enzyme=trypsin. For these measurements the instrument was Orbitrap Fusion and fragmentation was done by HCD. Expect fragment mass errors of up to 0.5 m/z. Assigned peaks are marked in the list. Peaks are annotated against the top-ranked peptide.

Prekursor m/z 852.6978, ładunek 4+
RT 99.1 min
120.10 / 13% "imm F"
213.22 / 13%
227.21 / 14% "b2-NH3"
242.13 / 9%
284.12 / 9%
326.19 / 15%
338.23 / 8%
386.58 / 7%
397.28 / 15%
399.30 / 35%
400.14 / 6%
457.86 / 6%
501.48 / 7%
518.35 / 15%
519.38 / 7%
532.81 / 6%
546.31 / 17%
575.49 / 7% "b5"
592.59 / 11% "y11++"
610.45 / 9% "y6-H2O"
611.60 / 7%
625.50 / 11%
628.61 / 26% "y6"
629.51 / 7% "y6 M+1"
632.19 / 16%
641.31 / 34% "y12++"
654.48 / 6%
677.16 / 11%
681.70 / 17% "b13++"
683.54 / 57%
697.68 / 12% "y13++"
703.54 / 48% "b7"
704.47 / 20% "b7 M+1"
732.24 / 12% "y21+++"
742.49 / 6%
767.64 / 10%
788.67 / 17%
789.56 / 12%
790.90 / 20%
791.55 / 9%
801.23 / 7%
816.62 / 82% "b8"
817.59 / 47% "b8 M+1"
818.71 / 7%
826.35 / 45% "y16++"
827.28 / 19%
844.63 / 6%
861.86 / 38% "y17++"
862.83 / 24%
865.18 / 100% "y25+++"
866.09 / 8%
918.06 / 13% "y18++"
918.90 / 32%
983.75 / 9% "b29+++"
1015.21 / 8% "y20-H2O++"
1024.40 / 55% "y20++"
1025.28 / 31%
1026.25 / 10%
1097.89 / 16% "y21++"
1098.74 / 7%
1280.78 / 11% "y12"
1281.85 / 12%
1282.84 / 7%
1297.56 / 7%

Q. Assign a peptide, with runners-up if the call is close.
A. SRFALGALPEGDFPDLAAGELPHSFAIPAAELK
Match confidence: almost certain

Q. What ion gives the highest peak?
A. mz=865.18; ion=y25+++; description=the last 25 residues (PEGDFPDLAAGELPHSFAIPAAELK), charge 3+